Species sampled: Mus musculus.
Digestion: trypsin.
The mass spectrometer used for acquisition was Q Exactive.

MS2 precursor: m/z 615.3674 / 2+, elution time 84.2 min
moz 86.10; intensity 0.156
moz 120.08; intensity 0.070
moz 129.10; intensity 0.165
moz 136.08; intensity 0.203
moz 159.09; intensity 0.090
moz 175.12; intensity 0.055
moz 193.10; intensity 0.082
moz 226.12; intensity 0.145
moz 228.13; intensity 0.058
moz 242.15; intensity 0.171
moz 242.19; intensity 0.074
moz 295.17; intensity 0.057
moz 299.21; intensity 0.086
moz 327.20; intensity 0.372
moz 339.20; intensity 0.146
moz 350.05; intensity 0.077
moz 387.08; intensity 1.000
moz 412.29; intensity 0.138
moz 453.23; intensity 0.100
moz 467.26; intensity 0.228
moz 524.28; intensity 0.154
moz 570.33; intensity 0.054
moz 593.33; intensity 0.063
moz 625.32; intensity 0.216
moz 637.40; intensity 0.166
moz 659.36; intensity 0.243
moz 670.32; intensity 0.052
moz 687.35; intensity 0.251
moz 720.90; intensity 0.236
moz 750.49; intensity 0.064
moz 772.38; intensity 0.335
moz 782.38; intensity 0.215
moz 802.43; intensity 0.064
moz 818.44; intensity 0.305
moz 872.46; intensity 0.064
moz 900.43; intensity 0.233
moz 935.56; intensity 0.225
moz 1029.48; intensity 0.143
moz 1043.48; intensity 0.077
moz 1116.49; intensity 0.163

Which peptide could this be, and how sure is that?
IKAVPQLQGYL 99%

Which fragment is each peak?
86.10 imm(L/I)
136.08 imm(Y)
242.19 b2
295.17 y2
299.21 KAV internal
339.20 PQL internal
412.29 b4
467.26 PQLQ internal
593.33 y5
637.40 b6
687.35 PQLQGY internal
750.49 b7
818.44 y7
935.56 b9